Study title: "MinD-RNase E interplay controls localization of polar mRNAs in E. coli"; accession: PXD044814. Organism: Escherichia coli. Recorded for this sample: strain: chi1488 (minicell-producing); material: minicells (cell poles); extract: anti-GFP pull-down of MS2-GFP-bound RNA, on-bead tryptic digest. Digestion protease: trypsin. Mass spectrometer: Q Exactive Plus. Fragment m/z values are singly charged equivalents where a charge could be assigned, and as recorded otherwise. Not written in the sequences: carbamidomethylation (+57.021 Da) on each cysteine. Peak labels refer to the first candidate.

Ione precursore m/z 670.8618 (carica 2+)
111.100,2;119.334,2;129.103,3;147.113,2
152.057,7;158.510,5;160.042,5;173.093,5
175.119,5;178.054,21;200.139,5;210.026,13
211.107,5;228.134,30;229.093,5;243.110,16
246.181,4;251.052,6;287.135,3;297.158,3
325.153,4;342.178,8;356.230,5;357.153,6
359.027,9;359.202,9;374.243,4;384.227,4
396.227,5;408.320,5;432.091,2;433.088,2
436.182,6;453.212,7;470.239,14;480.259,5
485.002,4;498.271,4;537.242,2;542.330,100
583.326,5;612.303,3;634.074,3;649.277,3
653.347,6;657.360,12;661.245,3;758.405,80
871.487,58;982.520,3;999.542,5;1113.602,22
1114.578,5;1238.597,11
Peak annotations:
m/z 147.113: y1 +K
m/z 246.181: y2 +V
m/z 374.243: y3 +Q
m/z 542.330: y5 +PA
m/z 657.360: y6 +D
m/z 758.405: y7 +T
m/z 871.487: y8 +I
m/z 999.542: y9 +Q
m/z 1113.602: y10 +N
m/z 228.134: b2 +IN
m/z 342.178: b3 +N
m/z 470.239: b4 +Q
m/z 583.326: b5 +I
m/z 129.103: y1-H2O
m/z 356.230: y3-H2O
m/z 982.520: y9-NH3
m/z 211.107: b2-NH3
m/z 325.153: b3-NH3
m/z 453.212: b4-NH3
m/z 200.139: a2
m/z 229.093: int(NN)
m/z 243.110: int(NQ)
m/z 297.158: int(PAQ)
m/z 357.153: int(NNQ)
m/z 396.227: int(PAQV)
ID: INNQITDPAQVK 99%
Modifications: none; Formula: C57H97N17O20; Mass error: -0.4 ppm; Intensity explained: 72%; Bond coverage: 9 of 11; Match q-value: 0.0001; Protein: Putative lipopolysaccharide heptosyltransferase 4 (waaU, P27242); Organism: Escherichia coli; Measured neutral mass: 1339.709 Da; Order not shown by the fragments: I1-N2, P8-A9